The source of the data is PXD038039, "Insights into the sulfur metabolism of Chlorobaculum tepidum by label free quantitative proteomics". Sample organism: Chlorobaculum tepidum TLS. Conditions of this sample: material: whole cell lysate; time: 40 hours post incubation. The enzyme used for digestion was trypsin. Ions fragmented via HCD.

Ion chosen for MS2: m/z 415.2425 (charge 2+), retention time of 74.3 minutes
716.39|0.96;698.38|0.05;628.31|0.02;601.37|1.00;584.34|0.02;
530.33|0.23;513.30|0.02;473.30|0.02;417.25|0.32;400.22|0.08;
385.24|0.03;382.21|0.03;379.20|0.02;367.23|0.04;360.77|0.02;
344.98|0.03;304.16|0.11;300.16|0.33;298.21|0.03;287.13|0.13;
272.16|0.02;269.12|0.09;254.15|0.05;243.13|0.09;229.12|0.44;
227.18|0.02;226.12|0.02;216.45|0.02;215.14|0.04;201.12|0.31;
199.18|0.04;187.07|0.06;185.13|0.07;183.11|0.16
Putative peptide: IDALIER
Probability: 0.50
Other candidates: LDAILER (0.50)
Precursor neutral mass: 828.470 Da
Fragment ions under the best match: 304.16 y2+ | 417.25 y3+ | 530.33 y4+ | 601.37 y5+ | 716.39 y6+ | 229.12 b2+ | 300.16 b3+ | 287.13 y2-NH3+ | 400.22 y3-NH3+ | 513.30 y4-NH3+ | 584.34 y5-NH3+ | 698.38 y6-H2O+ | 201.12 a2+ | 272.16 a3+ | 185.13 AL internal | 187.07 DA internal | 199.18 LI-CO internal | 215.14 IE-CO internal | 227.18 LI internal | 243.13 IE internal | 298.21 ALI internal